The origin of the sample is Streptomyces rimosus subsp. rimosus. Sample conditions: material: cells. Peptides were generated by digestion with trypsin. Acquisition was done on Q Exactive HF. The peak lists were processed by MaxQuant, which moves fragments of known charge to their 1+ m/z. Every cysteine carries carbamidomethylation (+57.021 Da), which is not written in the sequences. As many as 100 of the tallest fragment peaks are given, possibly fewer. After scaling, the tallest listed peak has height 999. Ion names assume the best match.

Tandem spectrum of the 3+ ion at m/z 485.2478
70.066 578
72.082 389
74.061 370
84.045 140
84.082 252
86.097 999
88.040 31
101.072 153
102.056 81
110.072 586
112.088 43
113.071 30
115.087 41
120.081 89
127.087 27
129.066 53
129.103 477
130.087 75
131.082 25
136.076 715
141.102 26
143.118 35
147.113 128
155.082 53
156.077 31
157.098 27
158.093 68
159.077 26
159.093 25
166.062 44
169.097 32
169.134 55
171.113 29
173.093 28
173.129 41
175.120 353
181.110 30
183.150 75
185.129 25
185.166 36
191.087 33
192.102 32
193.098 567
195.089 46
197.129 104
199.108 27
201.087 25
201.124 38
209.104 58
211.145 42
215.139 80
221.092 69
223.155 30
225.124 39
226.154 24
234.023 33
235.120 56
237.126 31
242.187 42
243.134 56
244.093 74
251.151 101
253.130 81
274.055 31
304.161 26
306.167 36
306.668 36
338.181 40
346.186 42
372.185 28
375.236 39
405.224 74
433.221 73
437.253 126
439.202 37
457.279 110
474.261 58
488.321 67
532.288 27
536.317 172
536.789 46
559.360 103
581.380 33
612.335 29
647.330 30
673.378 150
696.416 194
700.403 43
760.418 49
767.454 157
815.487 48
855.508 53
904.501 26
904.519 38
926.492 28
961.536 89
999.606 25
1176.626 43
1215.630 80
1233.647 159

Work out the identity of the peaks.
y1 175.120
y3 375.236
y4 488.321
y5 559.360
y6 696.416
y7 767.454
y8 904.519
y9 961.536
y11 1176.626
y12 1233.647
b2 221.092
y1-NH3 158.093
y10-NH3(2+) 536.789
y12-H2O 1215.630
a2 193.098
LS-CO internal 173.129
HA-CO internal 181.110
AL internal 185.129
GH internal 195.089
LS internal 201.124
HA internal 209.104
Imm-Q-NH3 84.045
Imm-L/I 86.097
Imm-Q 101.072
Imm-H 110.072
Imm-R-NH3 112.088
Imm-Y 136.076

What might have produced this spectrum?
GYGSQGHAHALSLR (99%)